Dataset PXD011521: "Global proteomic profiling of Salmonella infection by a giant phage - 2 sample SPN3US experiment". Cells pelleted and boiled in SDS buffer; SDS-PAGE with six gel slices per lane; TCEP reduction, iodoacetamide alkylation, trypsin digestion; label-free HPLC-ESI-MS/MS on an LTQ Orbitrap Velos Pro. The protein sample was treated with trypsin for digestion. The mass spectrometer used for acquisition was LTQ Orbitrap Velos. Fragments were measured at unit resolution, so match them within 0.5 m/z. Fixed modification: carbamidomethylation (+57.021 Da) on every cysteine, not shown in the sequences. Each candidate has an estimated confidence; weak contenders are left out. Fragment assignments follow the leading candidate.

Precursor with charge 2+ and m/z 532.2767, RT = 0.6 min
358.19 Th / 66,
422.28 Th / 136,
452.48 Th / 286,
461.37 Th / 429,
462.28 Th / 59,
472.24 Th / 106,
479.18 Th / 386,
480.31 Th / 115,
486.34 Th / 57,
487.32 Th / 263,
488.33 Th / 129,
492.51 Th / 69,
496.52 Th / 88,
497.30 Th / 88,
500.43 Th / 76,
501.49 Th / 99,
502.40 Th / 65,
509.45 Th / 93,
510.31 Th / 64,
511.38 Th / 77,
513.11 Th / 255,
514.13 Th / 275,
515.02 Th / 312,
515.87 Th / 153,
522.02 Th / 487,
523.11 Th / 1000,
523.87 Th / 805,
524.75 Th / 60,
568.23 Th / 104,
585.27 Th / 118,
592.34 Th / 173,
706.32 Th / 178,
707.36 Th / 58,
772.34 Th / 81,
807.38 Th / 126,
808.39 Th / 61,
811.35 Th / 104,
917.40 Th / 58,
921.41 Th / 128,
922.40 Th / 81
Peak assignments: prec-18^2 at 523.11 | y8^2 at 461.37 | y4 at 479.18 | y6 at 706.32 | y5 at 592.34 | y3 at 422.28 | y8 at 921.41 | y7 at 807.38 | b6 at 585.27 | y4+i at 480.31 | b5 at 472.24 | b6-17 at 568.23 | b8-17 at 772.34 | y8+i at 922.40 | b4 at 358.19 | y7+i at 808.39 | b9 at 917.40 | y6+i at 707.36
Possible identities:
1. AANTNLGFQK (prob. 0.99)
Molecular formula: C46H74N14O15; Monoisotopic mass: 1062.5458 Da; Intensity explained: 46%; Bonds covered: 7 of 9; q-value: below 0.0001; Neutral mass: 1062.539 Da; Order not shown by the fragments: F8-Q9